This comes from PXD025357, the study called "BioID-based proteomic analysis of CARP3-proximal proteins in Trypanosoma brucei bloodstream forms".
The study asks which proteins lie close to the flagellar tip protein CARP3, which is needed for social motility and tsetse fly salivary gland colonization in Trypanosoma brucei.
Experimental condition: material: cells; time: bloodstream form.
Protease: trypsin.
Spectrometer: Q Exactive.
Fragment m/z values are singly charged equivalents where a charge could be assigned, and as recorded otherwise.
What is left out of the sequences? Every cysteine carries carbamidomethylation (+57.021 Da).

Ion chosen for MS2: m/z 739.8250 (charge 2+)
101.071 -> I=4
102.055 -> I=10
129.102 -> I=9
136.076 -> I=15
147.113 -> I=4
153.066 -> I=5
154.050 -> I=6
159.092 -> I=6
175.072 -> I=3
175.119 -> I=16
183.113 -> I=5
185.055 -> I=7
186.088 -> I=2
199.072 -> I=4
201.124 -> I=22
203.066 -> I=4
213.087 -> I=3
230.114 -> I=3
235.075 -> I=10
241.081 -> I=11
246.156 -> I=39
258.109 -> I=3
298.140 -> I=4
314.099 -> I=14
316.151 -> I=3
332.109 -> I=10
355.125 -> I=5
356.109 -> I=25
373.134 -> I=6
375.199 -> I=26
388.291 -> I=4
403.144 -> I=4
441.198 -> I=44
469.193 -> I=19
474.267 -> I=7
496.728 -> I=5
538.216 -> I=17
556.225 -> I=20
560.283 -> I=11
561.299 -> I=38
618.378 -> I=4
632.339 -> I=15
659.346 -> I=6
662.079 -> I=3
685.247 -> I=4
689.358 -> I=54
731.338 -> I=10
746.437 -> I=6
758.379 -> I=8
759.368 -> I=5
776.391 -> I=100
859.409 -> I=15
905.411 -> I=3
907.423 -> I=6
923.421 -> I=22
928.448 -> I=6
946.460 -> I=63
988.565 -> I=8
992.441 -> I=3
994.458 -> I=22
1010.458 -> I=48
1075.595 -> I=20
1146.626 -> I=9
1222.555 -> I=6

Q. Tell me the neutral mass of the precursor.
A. The calculation (m/z − 1.00728) × 2 returns 1477.635 Da.

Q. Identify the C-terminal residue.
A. R (arginine).

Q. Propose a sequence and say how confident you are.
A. [Gln->pyro-Glu]-QEDISM[Oxidation]SGASVEAR (prob. 99%)

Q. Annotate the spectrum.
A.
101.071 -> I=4 imm Q
102.055 -> I=10 imm E
129.102 -> I=9 unassigned
136.076 -> I=15 unassigned
147.113 -> I=4 unassigned
153.066 -> I=5 unassigned
154.050 -> I=6 unassigned
159.092 -> I=6 unassigned
175.072 -> I=3 unassigned
175.119 -> I=16 y1
183.113 -> I=5 int(IS-18)
185.055 -> I=7 unassigned
186.088 -> I=2 unassigned
199.072 -> I=4 unassigned
201.124 -> I=22 int(IS)
203.066 -> I=4 unassigned
213.087 -> I=3 a2
230.114 -> I=3 unassigned
235.075 -> I=10 int(SM[Oxidation])
241.081 -> I=11 b2
246.156 -> I=39 y2
258.109 -> I=3 unassigned
298.140 -> I=4 int(DIS-18)
314.099 -> I=14 unassigned
316.151 -> I=3 int(DIS)
332.109 -> I=10 unassigned
355.125 -> I=5 unassigned
356.109 -> I=25 b3
373.134 -> I=6 unassigned
375.199 -> I=26 y3
388.291 -> I=4 unassigned
403.144 -> I=4 unassigned
441.198 -> I=44 a4
469.193 -> I=19 b4
474.267 -> I=7 y4
496.728 -> I=5 y10-18(2+)
538.216 -> I=17 b5-18
556.225 -> I=20 b5
560.283 -> I=11 unassigned
561.299 -> I=38 y5
618.378 -> I=4 unassigned
632.339 -> I=15 y6
659.346 -> I=6 unassigned
662.079 -> I=3 unassigned
685.247 -> I=4 b6-18
689.358 -> I=54 y7
731.338 -> I=10 unassigned
746.437 -> I=6 unassigned
758.379 -> I=8 y8-18
759.368 -> I=5 y8-17
776.391 -> I=100 y8
859.409 -> I=15 unassigned
905.411 -> I=3 y9-18
907.423 -> I=6 unassigned
923.421 -> I=22 y9
928.448 -> I=6 unassigned
946.460 -> I=63 y10-64
988.565 -> I=8 unassigned
992.441 -> I=3 y10-18
994.458 -> I=22 unassigned
1010.458 -> I=48 y10
1075.595 -> I=20 unassigned
1146.626 -> I=9 unassigned
1222.555 -> I=6 unassigned

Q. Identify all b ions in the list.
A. b2, b3, b4 and b5.

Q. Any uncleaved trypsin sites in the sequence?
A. Zero missed sites.

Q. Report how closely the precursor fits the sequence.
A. With a calculated m/z of 739.8250, the error comes to 0.0 ppm.

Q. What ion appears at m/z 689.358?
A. mz=689.358; ion=y7; description=the last 7 residues (GASVEAR), charge 1+